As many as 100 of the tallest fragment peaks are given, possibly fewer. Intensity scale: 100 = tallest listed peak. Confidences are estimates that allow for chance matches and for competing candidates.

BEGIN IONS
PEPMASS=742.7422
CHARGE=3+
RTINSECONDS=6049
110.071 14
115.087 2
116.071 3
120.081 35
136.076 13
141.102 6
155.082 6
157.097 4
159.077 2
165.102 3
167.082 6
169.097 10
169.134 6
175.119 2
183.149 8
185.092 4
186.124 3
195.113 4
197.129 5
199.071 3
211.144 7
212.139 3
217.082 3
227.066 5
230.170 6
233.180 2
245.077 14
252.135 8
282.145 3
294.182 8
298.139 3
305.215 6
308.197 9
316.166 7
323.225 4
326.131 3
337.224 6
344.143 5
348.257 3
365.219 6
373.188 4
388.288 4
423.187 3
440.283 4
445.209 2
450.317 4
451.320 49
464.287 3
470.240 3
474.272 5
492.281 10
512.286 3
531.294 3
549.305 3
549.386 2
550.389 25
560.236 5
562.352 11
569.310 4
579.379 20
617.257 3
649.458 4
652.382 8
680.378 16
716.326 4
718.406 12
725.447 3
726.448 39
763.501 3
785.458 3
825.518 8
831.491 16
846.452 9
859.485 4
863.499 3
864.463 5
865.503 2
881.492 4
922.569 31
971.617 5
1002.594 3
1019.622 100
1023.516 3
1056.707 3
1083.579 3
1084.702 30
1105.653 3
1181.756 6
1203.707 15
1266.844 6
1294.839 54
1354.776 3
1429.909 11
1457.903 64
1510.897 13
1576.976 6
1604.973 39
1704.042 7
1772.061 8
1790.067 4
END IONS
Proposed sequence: EDVPAFGPPLPSPPVFQK[TMTpro] (confident, 99%)
Mods: a TMTpro tag on K18 | Molecular formula: C100[13C]7H161N21[15N]2O28 | Precursor error: -0.4 ppm | Intensity explained: 44% | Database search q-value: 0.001 | Neutral mass: 2225.205 Da | Stretches of unproven order: E1-D2, P4-G7, P8-L10, P11-S12
Fragment ions: y1+ at 451.32; y2+ at 579.38; y3+ at 726.45; y4+ at 825.52; y5+ at 922.57; y6+ at 1019.62; y8+ at 1203.71; y11+ at 1510.90; b2+ at 245.08; b3+ at 344.14; b7+ at 716.33; b10+ at 1023.52; y2-NH3+ at 562.35; y6-NH3+ at 1002.59; b2-H2O+ at 227.07; b4-H2O+ at 423.19; a2+ at 217.08; internal-GPP at 252.14; internal-PSP at 282.15; internal-PPV at 294.18; internal-PPL at 308.20; internal-PAF at 316.17; internal-GPPL at 365.22; internal-PAFG at 373.19; internal-PAFGP at 470.24; internal-PPLPS at 492.28; internal-PPVFQ at 569.31; imm. F at 120.08; tag ion at 305.22

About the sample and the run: The sample comes from Rattus norvegicus. Recorded for this sample: material: hippocampus; time: young adult (8 weeks old at start); tmt mix: ethanol gavage and water gavage rats; fraction: 3. Proteolytic enzyme: trypsin. Instrument = Q Exactive HF.